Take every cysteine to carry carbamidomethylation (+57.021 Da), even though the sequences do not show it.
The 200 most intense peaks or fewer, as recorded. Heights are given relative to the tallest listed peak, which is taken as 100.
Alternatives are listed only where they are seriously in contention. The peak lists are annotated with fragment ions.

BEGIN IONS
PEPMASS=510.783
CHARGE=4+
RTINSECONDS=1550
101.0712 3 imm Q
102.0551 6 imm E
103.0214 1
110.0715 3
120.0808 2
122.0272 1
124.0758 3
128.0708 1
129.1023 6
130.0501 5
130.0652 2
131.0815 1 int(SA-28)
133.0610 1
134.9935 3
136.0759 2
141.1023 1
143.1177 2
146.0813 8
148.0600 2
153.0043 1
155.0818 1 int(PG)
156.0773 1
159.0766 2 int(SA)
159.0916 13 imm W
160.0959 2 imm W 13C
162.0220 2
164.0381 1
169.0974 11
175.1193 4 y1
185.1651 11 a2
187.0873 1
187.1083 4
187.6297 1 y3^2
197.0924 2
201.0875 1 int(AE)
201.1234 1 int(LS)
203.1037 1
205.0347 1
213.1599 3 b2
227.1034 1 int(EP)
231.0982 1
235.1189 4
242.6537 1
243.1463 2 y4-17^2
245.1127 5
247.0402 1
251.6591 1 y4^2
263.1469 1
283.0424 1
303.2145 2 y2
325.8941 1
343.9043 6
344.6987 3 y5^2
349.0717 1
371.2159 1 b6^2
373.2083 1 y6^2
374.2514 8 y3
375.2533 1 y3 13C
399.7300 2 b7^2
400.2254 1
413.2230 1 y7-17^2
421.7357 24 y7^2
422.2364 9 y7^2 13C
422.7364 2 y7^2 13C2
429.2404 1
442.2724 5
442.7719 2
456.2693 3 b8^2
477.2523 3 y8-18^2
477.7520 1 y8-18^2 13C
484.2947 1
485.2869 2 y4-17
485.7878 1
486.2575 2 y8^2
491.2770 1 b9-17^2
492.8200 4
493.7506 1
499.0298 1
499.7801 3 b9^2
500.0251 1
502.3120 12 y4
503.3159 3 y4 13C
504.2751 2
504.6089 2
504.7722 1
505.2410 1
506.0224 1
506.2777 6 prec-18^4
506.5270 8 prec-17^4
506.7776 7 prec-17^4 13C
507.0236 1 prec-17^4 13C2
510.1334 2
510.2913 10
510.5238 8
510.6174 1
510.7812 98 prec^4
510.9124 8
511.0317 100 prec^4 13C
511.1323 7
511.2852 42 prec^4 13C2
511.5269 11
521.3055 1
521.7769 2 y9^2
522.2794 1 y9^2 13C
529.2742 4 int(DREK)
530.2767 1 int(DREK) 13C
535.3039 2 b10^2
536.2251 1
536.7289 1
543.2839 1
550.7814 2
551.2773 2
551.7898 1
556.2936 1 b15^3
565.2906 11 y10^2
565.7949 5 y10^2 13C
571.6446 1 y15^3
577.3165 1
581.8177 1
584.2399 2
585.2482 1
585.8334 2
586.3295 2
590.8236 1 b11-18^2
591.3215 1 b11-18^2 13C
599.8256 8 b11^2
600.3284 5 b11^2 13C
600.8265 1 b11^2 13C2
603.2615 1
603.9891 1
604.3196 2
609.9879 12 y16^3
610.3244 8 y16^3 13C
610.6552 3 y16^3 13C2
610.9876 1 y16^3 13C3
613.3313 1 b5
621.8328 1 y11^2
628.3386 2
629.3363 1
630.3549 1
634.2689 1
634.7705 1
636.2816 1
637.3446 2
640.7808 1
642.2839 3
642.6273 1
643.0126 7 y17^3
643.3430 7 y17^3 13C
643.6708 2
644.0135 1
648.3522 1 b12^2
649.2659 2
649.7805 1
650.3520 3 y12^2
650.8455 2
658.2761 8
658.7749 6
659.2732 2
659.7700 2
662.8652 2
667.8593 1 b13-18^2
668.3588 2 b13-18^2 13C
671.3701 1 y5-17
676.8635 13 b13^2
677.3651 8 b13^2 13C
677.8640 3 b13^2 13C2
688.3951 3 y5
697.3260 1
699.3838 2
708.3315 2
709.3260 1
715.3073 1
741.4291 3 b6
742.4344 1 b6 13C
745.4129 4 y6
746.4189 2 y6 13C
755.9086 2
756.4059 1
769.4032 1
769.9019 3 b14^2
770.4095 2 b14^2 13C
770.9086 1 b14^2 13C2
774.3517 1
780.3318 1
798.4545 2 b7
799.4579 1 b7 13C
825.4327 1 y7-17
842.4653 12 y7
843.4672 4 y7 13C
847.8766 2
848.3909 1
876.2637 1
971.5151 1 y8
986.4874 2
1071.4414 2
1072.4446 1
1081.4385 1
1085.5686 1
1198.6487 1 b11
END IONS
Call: LVDREKGLSAEPGWQAKR
Chance of being right: 99%
Modifications: none
Formula: C89H146N28O27
Explained intensity: 69%
Protein's organism: Homo sapiens
Neutral mass: 2039.103 Da
Residues the ladder does not order: R4-E5

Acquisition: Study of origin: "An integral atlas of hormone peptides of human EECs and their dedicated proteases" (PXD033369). The sample material stems from Homo sapiens. Sample conditions: genotype: CPE knockout. A protease was not used on the sample before the peptides were measured. Measurements were performed with Orbitrap Exploris 480 as the instrument.